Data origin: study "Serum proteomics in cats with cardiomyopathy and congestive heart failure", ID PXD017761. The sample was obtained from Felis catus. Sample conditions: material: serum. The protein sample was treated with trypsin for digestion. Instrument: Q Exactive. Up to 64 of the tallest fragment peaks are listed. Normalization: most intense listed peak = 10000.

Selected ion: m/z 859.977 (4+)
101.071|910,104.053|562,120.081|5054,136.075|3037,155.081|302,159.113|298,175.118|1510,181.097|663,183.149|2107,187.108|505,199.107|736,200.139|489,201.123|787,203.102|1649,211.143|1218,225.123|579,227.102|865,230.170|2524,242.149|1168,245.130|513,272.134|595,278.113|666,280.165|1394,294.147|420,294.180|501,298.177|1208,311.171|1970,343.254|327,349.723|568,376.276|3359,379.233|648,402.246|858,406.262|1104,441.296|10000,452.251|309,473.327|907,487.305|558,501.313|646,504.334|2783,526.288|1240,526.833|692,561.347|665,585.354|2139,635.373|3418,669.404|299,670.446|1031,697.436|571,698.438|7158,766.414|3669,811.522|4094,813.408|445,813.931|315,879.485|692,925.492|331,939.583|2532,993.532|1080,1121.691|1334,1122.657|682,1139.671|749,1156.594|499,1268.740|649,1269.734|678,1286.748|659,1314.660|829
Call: (tmt)-LQGGLIQLSFPLSVEPTLGTYNIMMQK(tmt)
Conf.: 99%
Modifications: a TMT 6/10/11-plex tag on the N-terminus and a TMT 6/10/11-plex tag on K27; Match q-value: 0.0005; Protein: Pregnancy zone protein-like (PZP, A0ABI7YCX2); Location: 180-206; Measured neutral mass: 3435.879 Da; Residues the ladder does not order: Q2-G4, L8-L18, G19-T20, N22-I23
Marked peaks: y1 +K(tmt) at 376.276, y2 +Q at 504.334, y3 +M at 635.373, y4 +M at 766.414, y6 +NI at 993.532, y7 +Y at 1156.594, y9 +GT at 1314.660, b1 +(tmt)-L at 343.254, b4 +QGG at 585.354, b5 +L at 698.438, b6 +I at 811.522, b7 +Q at 939.583, y2-NH3 at 487.305, b9-H2O at 1121.691, b9-NH3 at 1122.657, b10-H2O at 1268.740, b10-NH3 at 1269.734, a5 at 670.446, internal-SV-CO at 159.113, internal-PT-H2O at 181.097, internal-PL-CO at 183.149, internal-SV at 187.108, internal-PT at 199.107, internal-LS at 201.123, internal-PL at 211.143, internal-EP at 227.102, internal-IQ at 242.149, internal-FP at 245.130, internal-YN at 278.113, internal-PLS-H2O at 280.165, internal-PLS at 298.177, internal-PLSVE at 526.288, Q immonium at 101.071, M immonium at 104.053, F immonium at 120.081, Y immonium at 136.075, intact tag at 230.170